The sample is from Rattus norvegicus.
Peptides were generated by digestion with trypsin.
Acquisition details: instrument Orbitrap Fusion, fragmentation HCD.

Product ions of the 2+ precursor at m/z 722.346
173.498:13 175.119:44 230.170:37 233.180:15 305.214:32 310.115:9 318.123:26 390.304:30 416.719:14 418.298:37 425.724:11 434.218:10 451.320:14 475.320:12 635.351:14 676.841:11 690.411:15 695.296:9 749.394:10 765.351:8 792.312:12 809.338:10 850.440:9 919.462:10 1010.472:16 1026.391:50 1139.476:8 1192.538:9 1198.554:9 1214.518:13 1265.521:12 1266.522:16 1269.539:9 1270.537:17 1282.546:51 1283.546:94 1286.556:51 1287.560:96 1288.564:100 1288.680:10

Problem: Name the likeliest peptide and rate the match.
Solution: [+304.2071]-IGC[+57.0215]NTC[+57.0215]VC[+57.0215]R, 99%

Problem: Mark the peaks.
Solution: y1 (175.119); whole tag (305.214); y2-NH3 (318.123); a1 (390.304); b1 (418.298); y3 (434.218); b2 (475.320); b3 (635.351); y5 (695.296); b4 (749.394); y6-NH3 (792.312); y6 (809.338); b5 (850.440); b6 (1010.472); y8 (1026.391)